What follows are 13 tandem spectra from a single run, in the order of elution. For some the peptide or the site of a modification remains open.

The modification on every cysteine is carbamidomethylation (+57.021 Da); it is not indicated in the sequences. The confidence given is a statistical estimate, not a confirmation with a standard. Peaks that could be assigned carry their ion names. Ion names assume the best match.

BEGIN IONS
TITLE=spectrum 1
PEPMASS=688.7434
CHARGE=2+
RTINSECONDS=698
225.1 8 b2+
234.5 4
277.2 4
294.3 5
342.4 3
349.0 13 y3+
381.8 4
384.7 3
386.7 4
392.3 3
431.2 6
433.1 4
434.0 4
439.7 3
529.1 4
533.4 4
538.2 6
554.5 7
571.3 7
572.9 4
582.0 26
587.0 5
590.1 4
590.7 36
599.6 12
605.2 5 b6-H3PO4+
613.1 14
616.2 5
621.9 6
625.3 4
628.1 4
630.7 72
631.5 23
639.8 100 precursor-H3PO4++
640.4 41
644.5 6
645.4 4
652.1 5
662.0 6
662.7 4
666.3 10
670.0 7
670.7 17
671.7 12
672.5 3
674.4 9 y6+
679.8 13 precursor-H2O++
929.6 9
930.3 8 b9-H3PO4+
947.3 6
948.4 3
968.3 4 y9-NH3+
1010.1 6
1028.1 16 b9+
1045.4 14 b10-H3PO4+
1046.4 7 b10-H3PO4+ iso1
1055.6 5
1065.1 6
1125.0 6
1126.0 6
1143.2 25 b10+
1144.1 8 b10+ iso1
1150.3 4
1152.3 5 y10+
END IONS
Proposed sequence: SHS(ph)GSS(ph)PEVDSK
Assignment confidence: tentative
Could also be: SHS(ph)GS(ph)SPEVDSK - doubtful; SHSGS(ph)S(ph)PEVDSK - doubtful

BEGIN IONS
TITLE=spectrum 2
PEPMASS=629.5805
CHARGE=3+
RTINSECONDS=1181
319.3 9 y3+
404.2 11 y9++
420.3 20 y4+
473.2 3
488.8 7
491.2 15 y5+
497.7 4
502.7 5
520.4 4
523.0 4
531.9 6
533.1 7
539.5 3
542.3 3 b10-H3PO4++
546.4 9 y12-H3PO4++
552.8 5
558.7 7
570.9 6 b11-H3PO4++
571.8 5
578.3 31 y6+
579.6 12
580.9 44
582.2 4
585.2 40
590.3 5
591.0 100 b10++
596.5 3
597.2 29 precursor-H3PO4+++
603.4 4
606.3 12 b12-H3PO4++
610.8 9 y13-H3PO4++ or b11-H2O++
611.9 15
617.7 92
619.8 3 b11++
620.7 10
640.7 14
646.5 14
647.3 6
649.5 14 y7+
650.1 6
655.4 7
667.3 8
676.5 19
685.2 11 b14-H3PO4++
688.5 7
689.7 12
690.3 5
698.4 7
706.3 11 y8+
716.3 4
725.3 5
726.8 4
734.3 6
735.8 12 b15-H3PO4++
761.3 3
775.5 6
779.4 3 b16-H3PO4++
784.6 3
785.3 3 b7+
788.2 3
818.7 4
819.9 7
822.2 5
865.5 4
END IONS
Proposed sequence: SRTGS(ph)ESS(ph)QTGASATSGR
Assignment confidence: doubtful
Could also be: SRT(ph)GSESS(ph)QTGASATSGR - doubtful; S(ph)RTGSESS(ph)QTGASATSGR - doubtful; SRTGSES(ph)S(ph)QTGASATSGR - doubtful

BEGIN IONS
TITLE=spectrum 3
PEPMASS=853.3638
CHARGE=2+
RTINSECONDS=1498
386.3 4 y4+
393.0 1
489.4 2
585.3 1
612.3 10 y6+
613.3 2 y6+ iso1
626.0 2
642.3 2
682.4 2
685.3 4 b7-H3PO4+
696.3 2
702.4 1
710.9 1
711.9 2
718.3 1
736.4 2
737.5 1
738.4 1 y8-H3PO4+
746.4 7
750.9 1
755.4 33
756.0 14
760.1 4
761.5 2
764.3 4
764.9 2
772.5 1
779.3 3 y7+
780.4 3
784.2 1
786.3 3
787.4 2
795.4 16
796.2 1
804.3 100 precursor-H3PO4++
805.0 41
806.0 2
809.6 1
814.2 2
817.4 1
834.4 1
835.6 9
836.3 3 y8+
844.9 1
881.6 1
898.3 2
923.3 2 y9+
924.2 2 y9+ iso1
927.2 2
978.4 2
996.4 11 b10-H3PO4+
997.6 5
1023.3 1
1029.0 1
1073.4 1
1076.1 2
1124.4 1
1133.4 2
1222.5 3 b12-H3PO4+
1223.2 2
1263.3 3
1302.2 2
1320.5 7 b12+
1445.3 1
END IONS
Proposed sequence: VSS(ph)SRSVSGS(ph)PEPAAK
Assignment confidence: doubtful
Could also be: VSSS(ph)RSVSGS(ph)PEPAAK - doubtful; VSSSRS(ph)VSGS(ph)PEPAAK - doubtful

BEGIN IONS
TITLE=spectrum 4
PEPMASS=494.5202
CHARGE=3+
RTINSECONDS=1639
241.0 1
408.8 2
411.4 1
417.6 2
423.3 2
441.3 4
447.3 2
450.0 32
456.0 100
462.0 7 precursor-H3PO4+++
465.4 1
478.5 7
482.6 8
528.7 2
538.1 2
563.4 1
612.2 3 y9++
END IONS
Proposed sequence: EES(ph)TS(ph)CTRVPR
Assignment confidence: tentative
Could also be: EES(ph)TSCT(ph)RVPR - doubtful; EES(ph)T(ph)SCTRVPR - doubtful

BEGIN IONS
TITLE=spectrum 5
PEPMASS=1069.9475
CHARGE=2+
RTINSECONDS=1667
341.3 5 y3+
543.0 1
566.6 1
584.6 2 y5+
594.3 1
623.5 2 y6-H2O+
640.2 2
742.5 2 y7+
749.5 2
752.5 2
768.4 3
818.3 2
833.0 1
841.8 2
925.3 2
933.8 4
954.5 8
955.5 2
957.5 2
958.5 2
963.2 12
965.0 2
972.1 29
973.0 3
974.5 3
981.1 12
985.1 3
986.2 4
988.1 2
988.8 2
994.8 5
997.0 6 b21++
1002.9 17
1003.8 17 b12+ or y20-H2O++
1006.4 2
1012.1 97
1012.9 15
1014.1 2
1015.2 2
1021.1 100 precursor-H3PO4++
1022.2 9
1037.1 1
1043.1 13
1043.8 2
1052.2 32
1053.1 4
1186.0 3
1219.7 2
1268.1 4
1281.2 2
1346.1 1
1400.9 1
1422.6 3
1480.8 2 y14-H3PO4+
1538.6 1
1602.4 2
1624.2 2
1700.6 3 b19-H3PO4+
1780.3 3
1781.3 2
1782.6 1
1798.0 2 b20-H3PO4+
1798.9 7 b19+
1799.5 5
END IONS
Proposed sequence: GGGTSSGGS(ph)SSTNS(ph)LTGSRPPK
Assignment confidence: doubtful
Could also be: GGGTSSGGSS(ph)STNS(ph)LTGSRPPK - doubtful; GGGTSSGGSSST(ph)NS(ph)LTGSRPPK - doubtful; GGGTSSGGSSS(ph)TNS(ph)LTGSRPPK - doubtful

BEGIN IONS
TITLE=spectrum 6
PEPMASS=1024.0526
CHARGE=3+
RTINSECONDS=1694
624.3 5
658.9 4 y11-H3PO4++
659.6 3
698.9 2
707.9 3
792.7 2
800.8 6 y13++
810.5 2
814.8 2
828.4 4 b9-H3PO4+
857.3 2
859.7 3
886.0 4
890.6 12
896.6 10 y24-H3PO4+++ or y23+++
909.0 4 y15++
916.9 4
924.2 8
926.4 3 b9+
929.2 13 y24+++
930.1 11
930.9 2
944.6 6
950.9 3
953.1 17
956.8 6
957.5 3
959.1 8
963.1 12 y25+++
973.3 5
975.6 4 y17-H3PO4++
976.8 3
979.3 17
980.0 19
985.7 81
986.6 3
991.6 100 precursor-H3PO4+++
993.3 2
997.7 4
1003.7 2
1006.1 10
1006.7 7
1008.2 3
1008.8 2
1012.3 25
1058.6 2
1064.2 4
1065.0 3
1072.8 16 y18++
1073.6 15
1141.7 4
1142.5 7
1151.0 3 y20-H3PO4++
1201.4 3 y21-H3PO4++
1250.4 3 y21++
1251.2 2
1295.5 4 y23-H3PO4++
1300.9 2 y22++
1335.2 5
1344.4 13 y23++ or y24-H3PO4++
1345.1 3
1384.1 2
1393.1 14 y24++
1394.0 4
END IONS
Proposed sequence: SPTPSTTSS(ph)PCASEADS(ph)GEEECRSQPR
Assignment confidence: tentative
Could also be: SPTPSTTS(ph)SPCASEADS(ph)GEEECRSQPR - doubtful; SPTPSTTSS(ph)PCASEADSGEEECRS(ph)QPR - doubtful

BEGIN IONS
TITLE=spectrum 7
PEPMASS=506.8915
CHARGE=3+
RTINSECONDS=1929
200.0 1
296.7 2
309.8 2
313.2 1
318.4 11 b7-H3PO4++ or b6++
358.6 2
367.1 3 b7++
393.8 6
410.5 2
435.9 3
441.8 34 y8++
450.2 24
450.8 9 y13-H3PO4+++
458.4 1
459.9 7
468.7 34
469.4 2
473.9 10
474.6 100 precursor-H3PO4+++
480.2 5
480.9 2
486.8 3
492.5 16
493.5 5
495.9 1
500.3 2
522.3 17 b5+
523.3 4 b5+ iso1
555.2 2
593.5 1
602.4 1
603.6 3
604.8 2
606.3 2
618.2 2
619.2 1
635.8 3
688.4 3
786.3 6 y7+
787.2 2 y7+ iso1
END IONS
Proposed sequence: AAS(ph)DPNPAEPARDK
Assignment confidence: fairly confident
Chemical formula: C59H96N19O26P
Monoisotopic mass: 1517.6512 Da

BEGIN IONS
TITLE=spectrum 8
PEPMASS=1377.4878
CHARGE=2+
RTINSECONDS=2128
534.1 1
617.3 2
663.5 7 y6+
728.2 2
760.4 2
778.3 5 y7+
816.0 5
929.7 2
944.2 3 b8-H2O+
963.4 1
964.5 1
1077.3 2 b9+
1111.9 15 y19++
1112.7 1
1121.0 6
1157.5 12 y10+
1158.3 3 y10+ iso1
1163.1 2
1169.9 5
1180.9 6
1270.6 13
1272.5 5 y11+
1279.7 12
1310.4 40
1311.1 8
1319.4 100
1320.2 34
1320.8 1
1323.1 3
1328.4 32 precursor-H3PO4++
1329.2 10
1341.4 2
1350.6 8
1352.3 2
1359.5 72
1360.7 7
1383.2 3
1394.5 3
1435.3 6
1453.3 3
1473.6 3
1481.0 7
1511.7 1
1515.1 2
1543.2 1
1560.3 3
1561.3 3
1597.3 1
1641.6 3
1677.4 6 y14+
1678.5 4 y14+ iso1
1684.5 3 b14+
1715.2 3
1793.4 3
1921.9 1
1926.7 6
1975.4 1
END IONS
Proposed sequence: ETWDTAEEDS(ph)GT(ph)DSEYDESGKSR
Assignment confidence: fairly confident
Chemical formula: C104H154N28O56P2
Monoisotopic mass: 2752.9539 Da

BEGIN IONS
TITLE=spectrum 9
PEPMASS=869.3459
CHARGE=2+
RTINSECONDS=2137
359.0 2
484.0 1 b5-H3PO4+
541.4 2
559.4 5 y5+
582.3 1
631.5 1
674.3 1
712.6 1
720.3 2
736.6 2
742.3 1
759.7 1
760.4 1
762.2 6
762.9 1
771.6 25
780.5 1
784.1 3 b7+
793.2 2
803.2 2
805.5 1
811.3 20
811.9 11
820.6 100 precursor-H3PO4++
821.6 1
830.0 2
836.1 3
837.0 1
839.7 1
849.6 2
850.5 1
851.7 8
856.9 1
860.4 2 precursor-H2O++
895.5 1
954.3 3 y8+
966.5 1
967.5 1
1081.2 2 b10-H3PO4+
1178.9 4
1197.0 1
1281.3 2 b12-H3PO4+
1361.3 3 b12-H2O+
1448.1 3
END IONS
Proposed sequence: S(ph)NRGSSDS(ph)LDSLSPR
Assignment confidence: tentative
Could also be: SNRGS(ph)SDS(ph)LDSLSPR - doubtful

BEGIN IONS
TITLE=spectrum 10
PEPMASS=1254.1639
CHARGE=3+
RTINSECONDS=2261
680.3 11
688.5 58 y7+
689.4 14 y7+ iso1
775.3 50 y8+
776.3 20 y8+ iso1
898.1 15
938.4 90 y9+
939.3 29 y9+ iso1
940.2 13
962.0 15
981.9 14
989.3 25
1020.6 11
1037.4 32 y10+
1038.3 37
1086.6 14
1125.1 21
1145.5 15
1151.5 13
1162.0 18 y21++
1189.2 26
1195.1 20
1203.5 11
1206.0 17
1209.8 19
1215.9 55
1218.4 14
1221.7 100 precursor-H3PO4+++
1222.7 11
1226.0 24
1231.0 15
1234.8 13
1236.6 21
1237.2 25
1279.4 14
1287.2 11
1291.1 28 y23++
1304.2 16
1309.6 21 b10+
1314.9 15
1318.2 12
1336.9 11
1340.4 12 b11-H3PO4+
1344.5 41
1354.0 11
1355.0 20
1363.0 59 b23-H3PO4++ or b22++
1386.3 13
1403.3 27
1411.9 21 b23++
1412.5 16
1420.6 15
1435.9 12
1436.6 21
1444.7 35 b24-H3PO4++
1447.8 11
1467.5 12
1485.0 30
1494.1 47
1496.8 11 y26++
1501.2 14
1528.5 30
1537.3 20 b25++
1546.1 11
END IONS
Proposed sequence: EWKNNPES(ph)DEETNTDEETEQS(ph)AVYSPSANTAK
Assignment confidence: tentative
Could also be: EWKNNPES(ph)DEETNTDEET(ph)EQSAVYSPSANTAK - doubtful; EWKNNPES(ph)DEETNT(ph)DEETEQSAVYSPSANTAK - doubtful; EWKNNPES(ph)DEET(ph)NTDEETEQSAVYSPSANTAK - doubtful

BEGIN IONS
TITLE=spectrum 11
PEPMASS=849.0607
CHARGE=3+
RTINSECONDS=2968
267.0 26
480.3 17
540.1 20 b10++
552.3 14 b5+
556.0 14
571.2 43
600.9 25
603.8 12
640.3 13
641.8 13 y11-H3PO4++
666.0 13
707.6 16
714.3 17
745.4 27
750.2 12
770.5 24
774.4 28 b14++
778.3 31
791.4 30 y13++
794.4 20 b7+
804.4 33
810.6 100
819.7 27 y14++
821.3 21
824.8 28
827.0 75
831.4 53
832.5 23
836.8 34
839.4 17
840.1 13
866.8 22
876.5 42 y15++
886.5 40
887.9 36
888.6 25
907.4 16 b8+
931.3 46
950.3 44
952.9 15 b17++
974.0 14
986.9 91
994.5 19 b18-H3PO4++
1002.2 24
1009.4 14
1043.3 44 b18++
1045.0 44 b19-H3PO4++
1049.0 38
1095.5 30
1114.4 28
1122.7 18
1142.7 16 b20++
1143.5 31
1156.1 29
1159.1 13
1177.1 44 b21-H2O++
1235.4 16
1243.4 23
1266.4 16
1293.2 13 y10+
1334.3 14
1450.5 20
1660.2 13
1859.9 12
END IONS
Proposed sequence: KLVNPLELGNSSS(ph)QDEIT(ph)TPSR
Assignment confidence: doubtful
Could also be: KLVNPLELGNSS(ph)SQDEIT(ph)TPSR - doubtful; KLVNPLELGNSSS(ph)QDEITT(ph)PSR - doubtful; KLVNPLELGNSS(ph)SQDEITT(ph)PSR - doubtful

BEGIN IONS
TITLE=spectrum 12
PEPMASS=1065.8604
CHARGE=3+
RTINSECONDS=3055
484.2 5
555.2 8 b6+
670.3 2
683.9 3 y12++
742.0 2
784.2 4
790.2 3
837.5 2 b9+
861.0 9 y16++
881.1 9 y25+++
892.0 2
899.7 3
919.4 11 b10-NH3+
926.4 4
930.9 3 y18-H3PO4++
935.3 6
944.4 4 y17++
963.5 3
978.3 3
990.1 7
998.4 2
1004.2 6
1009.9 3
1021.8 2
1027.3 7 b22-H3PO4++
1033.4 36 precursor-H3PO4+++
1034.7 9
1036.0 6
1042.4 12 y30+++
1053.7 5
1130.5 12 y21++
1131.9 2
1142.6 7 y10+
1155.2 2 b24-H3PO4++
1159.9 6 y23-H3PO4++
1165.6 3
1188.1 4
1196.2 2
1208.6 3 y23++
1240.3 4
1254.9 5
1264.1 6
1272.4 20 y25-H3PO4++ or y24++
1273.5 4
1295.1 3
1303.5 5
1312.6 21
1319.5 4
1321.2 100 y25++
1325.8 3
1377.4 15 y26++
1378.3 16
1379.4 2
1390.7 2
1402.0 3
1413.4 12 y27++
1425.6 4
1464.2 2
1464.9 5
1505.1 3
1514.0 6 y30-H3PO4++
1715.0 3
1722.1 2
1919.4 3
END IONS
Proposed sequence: APTTALPQGVVMAAS(ph)PGSLHSPQQLAEEATR
Assignment confidence: confident
Chemical formula: C133H220N39O48PS
Monoisotopic mass: 3194.5431 Da

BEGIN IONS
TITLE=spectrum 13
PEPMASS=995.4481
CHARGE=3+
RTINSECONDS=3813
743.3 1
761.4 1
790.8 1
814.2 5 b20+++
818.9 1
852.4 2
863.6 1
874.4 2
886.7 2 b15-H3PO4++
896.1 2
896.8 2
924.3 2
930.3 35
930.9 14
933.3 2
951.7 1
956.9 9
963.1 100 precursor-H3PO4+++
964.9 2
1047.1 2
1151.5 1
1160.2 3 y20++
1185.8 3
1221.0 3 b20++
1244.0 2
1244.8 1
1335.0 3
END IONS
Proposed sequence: S(ph)LMSS(ph)PEDLTKDFEELKAEEIDVAK
Assignment confidence: tentative
Could also be: SLMS(ph)S(ph)PEDLTKDFEELKAEEIDVAK - doubtful; S(ph)LMS(ph)SPEDLTKDFEELKAEEIDVAK - doubtful

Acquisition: The sample analysed here came from Mus musculus. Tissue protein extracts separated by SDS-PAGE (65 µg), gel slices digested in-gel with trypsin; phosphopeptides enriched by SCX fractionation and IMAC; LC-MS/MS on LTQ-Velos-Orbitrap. Conditions of this sample: run type: fraction series; material: testis; extract: phosphopeptides, SCX-IMAC enrichment; fraction: 6. Protease: trypsin. Fragmentation | CID. Fragment masses are of low resolution, good to about 0.5 m/z.